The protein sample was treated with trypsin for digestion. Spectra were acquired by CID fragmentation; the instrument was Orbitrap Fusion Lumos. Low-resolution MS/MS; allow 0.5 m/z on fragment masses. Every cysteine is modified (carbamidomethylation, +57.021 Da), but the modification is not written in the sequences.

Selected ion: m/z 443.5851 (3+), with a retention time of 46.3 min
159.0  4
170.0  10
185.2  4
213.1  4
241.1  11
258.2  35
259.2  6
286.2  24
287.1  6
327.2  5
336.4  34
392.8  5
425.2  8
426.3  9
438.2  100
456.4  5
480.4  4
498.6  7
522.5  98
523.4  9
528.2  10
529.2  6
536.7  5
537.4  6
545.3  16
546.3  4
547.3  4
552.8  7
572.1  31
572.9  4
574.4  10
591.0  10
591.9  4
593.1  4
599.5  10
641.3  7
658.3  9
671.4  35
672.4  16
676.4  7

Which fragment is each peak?
574.4 [y5], 671.4 [y6], 336.4 [y6(2+)], 392.8 [y7(2+)], 522.5 [y9(2+)], 572.1 [y10(2+)], 286.2 [b2], 545.3 [b4], 658.3 [b5], 327.2 [y6-H2O(2+)], 528.2 [b4-NH3], 641.3 [b5-NH3], 258.2 [a2], 546.3 [b4 iso1], 672.4 [y6 iso1]

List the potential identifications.
WVMQLPADKLK
P(correct): 99%